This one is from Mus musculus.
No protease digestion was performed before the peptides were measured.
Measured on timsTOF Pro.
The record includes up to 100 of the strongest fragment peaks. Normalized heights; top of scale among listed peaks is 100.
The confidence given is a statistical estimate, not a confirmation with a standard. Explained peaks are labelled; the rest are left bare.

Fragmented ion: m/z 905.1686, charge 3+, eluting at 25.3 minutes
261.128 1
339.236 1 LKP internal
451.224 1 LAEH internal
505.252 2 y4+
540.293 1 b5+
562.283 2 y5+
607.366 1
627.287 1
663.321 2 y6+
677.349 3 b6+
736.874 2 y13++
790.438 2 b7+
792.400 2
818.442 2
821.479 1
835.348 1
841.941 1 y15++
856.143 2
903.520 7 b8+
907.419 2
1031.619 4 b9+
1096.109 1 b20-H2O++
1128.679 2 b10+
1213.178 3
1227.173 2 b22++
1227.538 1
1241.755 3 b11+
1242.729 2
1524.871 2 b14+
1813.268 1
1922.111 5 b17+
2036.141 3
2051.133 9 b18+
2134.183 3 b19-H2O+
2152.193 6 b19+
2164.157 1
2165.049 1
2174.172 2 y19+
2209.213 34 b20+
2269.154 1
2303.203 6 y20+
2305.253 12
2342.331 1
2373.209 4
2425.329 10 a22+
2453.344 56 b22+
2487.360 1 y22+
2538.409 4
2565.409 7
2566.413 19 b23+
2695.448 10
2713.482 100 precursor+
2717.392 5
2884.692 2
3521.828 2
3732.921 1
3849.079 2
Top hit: (ac)-ALLAEHLLKPLPADRQIETGPFLE - very strong
Modified residues: acetylation on the N-terminus
Precursor error: -0.4 ppm
Matched intensity: 79%
Bond coverage: 16 of 23
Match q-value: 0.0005
Protein's organism: Mus musculus